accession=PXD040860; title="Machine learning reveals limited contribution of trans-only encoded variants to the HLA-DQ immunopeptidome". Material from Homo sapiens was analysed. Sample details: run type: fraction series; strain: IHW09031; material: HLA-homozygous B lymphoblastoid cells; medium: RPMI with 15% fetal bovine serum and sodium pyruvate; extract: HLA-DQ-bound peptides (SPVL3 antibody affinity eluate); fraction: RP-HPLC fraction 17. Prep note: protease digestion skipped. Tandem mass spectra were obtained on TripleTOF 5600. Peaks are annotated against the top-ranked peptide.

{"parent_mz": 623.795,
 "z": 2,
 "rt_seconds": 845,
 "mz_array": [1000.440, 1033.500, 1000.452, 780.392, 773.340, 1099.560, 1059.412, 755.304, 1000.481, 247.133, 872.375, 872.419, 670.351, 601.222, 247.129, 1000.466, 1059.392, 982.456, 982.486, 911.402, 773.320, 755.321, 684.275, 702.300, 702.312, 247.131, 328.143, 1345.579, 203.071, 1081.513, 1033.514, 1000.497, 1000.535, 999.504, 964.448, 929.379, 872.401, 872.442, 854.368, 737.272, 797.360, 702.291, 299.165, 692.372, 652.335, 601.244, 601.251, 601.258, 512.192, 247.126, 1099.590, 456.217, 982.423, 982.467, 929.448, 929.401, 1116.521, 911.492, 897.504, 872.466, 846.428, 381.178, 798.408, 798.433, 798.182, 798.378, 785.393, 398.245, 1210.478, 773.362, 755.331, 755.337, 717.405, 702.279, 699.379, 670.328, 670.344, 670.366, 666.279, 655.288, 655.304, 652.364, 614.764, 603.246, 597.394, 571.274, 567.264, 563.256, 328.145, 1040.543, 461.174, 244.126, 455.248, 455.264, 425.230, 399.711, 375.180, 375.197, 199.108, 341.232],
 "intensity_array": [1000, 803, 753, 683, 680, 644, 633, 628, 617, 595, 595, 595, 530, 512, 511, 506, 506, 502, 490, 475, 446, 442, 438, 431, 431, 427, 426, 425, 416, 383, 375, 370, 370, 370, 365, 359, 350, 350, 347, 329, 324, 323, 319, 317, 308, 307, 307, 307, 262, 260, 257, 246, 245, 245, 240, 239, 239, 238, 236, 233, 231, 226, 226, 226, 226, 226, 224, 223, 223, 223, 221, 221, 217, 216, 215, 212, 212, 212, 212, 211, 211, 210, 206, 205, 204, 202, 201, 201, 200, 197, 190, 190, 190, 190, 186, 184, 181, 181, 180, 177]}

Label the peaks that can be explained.
247.129 -> y2, 375.180 -> y4, 717.405 -> y8, 846.428 -> y9, 203.071 -> b2, 601.244 -> b6, 702.291 -> b7, 773.340 -> b8, 872.401 -> b9, 929.401 -> b10, 1000.452 -> b11, 1099.560 -> b12, 699.379 -> y8-H2O, 929.448 -> y10-H2O, 512.192 -> b5-H2O, 684.275 -> b7-H2O, 755.321 -> b8-H2O, 854.368 -> b9-H2O, 911.402 -> b10-H2O, 982.456 -> b11-H2O, 1081.513 -> b12-H2O, 614.764 -> parent-H2O(2+), 244.126 -> ATA internal, 328.145 -> PTE internal, 571.274 -> PTEATA internal

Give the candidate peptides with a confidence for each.
SDPTEATAVGAVE - 99%

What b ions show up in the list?
b2, b6, b7, b8, b9, b10, b11 and b12.

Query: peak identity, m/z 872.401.
Identity of m/z 872.401: b9 - the first 9 residues (SDPTEATAV), charge 1+.